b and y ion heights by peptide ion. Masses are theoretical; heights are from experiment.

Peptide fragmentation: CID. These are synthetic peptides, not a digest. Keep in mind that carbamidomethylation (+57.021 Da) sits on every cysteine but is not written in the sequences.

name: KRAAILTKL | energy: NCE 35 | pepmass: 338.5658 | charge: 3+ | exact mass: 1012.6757
Product m/z	Rel. Int.	Annotation
132.102	0.12	y1+
214.142	0.02	b4++
237.668	0.33	y4++
260.197	0.08	y2+
270.684	0.23	b5++
285.203	0.02	b2+
294.210	0.08	y5++
327.227	1.00	b6++
329.729	0.08	y6++
361.245	0.47	y3+
377.750	0.02	b7++
427.278	0.03	b4+
441.798	0.52	b8++
443.298	0.18	y8++
474.329	0.67	y4+
540.362	0.05	b5+
587.413	0.05	y5+
653.446	0.03	b6+

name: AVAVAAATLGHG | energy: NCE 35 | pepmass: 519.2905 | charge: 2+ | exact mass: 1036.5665
Product m/z	Rel. Int.	Annotation
171.113	0.11	b2+
213.098	0.12	y2+
242.150	0.20	b3+
270.120	0.23	y3+
313.666	0.25	y7++
341.218	0.27	b4+
383.204	0.24	y4+
398.719	0.03	y9++
412.255	0.34	b5+
434.238	0.10	y10++
481.775	1.00	b11++
483.293	0.56	b6+
484.251	0.48	y5+
554.330	0.28	b7+
555.289	0.46	y6+
626.326	0.47	y7+
655.377	0.22	b8+
697.363	0.75	y8+
768.461	0.21	b9+
796.431	0.22	y9+
825.483	0.19	b10+
867.468	0.43	y10+
966.537	0.01	y11+

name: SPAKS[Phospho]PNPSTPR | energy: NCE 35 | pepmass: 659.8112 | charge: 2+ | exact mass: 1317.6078
Product m/z	Rel. Int.	Annotation
256.129	0.16	b3+
272.172	0.29	y2+
373.219	0.08	y3+
384.224	0.48	b4+
460.251	0.03	y4+
468.203	0.02	y8++
524.229	0.02	b10++
532.250	0.48	y9++
551.223	0.08	b5+
557.304	0.54	y5+
567.769	0.84	y10++
572.755	0.02	b11++
616.295	0.12	y11++
648.275	0.07	b6+
671.347	0.03	y6+
762.318	0.23	b7+
768.400	1.00	y7+
859.371	0.02	b8+
935.398	0.29	y8+
946.403	0.03	b9+
1047.451	0.10	b10+
1063.493	0.08	y9+
1134.530	0.04	y10+
1144.503	0.02	b11+

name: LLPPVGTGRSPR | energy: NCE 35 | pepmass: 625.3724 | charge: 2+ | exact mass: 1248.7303
Product m/z	Rel. Int.	Annotation
272.172	0.02	y2+
359.204	0.02	y3+
463.762	0.03	y9++
512.288	1.00	y10++
568.830	0.04	y11++
572.326	0.02	y5+
730.395	0.02	y7+
891.541	0.01	b9+
926.517	0.03	y9+
1023.569	0.04	y10+

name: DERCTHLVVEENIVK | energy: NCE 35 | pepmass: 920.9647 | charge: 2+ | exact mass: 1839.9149
Product m/z	Rel. Int.	Annotation
456.703	0.03	b7++
473.308	0.05	y4+
506.237	0.05	b8++
521.811	0.02	y9++
555.772	0.05	b9++
602.351	0.06	y5+
620.293	0.08	b10++
662.256	0.02	b5+
684.814	0.19	b11++
731.393	0.09	y6+
741.836	0.62	b12++
798.378	0.54	b13++
799.315	0.13	b6+
830.462	0.11	y7+
847.912	0.23	b14++
863.451	1.00	y14++
912.399	0.10	b7+
929.530	0.04	y8+
1011.468	0.22	b8+
1042.614	0.04	y9+
1110.536	0.18	b9+
1179.673	0.02	y10+
1239.579	0.10	b10+
1368.621	0.07	b11+
1440.752	0.02	y12+
1482.664	0.02	b12+
1595.748	0.03	b13+
1596.853	0.02	y13+
1694.817	0.01	b14+

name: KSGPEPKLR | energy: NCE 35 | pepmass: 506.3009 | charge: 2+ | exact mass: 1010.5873
Product m/z	Rel. Int.	Annotation
175.119	0.12	y1+
216.134	0.02	b2+
273.156	0.01	b3+
288.203	0.03	y2+
321.700	0.10	y5++
362.703	0.07	b7++
370.208	0.22	b4+
398.737	0.34	y7++
416.298	0.59	y3+
419.245	0.03	b8++
442.253	1.00	y8++
499.251	0.17	b5+
513.351	0.22	y4+
642.393	0.04	y5+
724.399	0.04	b7+
739.446	0.08	y6+
796.468	0.23	y7+
837.483	0.06	b8+
883.500	0.32	y8+

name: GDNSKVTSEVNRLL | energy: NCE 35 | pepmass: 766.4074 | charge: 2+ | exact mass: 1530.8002
Product m/z	Rel. Int.	Annotation
287.099	0.01	b3+
374.131	0.10	b4+
401.287	0.04	y3+
466.264	0.02	y8++
502.226	0.07	b5+
515.330	0.15	y4+
566.267	0.05	b11++
579.846	0.11	y10++
601.294	0.33	b6+
614.398	0.22	y5+
623.362	0.09	y11++
644.318	0.26	b12++
680.383	0.56	y12++
700.860	0.37	b13++
702.342	0.15	b7+
737.897	0.05	y13++
743.441	0.23	y6+
789.374	0.03	b8+
830.473	0.30	y7+
918.416	0.07	b9+
931.521	1.00	y8+
1017.485	0.07	b10+
1030.589	0.77	y9+
1131.528	0.02	b11+
1158.684	0.06	y10+
1245.716	0.01	y11+

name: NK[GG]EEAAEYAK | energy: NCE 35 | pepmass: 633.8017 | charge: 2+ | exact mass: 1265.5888
Product m/z	Rel. Int.	Annotation
218.150	0.04	y2+
343.659	0.01	b5++
357.188	0.42	b2+
381.213	0.20	y3+
486.231	0.17	b3+
510.256	0.15	y4+
525.230	0.03	b8++
560.749	0.05	b9++
576.780	1.00	y9++
581.293	0.36	y5+
615.273	0.24	b4+
652.330	0.32	y6+
686.310	0.06	b5+
757.348	0.08	b6+
781.373	0.30	y7+
886.390	0.14	b7+
910.415	0.92	y8+
1049.453	0.08	b8+
1120.491	0.10	b9+

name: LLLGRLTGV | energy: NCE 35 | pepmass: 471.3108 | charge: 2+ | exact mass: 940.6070
Product m/z	Rel. Int.	Annotation
175.108	0.05	y2+
227.175	0.41	b2+
276.155	0.05	y3+
277.195	0.02	b5++
340.259	0.09	b3+
358.227	0.32	y7++
384.261	0.03	b7++
389.239	0.04	y4+
397.281	0.04	b4+
412.771	0.06	b8++
414.769	0.08	y8++
545.341	0.03	y5+
553.382	0.03	b5+
602.362	0.32	y6+
666.466	0.07	b6+
715.446	1.00	y7+
767.514	0.17	b7+
824.535	0.01	b8+
828.530	0.05	y8+

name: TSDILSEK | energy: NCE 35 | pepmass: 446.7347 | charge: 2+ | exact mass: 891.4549
Product m/z	Rel. Int.	Annotation
189.087	0.27	b2+
304.114	0.09	b3+
363.187	0.24	y3+
417.198	0.11	b4+
476.271	0.27	y4+
530.282	0.11	b5+
589.356	0.16	y5+
704.383	1.00	y6+

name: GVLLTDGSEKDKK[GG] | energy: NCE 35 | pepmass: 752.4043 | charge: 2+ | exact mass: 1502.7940
Product m/z	Rel. Int.	Annotation
261.156	0.09	y1+
270.181	0.12	b3+
383.265	0.04	b4+
389.251	0.11	y2+
453.238	0.06	y7++
484.313	0.07	b5+
500.769	0.03	b10++
504.278	0.14	y3+
510.751	0.02	y8++
558.283	0.01	b11++
561.275	0.14	y9++
599.340	0.09	b6+
617.817	0.20	y10++
622.330	0.01	b12++
632.373	0.11	y4+
656.361	0.05	b7+
674.359	0.38	y11++
723.894	0.21	y12++
743.393	1.00	b8+
761.415	0.05	y5+
848.447	0.06	y6+
872.436	0.06	b9+
905.469	0.57	y7+
1000.531	0.03	b10+
1020.496	0.20	y8+
1115.558	0.13	b11+
1121.543	0.36	y9+
1234.627	0.06	y10+
1243.653	0.17	b12+
1347.711	0.02	y11+

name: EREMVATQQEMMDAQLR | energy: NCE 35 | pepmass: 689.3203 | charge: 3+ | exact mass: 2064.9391
Product m/z	Rel. Int.	Annotation
244.153	0.09	y4++
286.151	0.02	b2+
288.203	0.16	y2+
358.673	0.02	b6++
367.187	0.04	y6++
409.197	0.02	b7++
415.194	0.08	b3+
416.262	0.21	y3+
432.707	0.04	y7++
473.227	0.04	b8++
487.299	0.27	y4+
497.228	0.09	y8++
537.256	0.14	b9++
546.234	0.07	b4+
561.258	0.19	y9++
602.326	1.00	y5+
625.287	0.17	y10++
645.302	0.33	b5+
667.297	0.43	b11++
675.811	0.18	y11++
711.329	0.08	y12++
716.340	0.23	b6+
732.818	0.20	b12++
733.366	0.61	y6+
760.863	0.06	y13++
790.331	0.24	b13++
817.387	0.17	b7+
825.850	0.14	b14++
864.407	0.44	y7+
889.879	0.14	b15++
890.905	0.15	y15++
945.446	0.16	b8+
946.421	0.25	b16++
968.956	0.03	y16++
993.449	0.24	y8+
1073.504	0.06	b9+
1121.508	0.11	y9+
1202.547	0.04	b10+
1249.566	0.02	y10+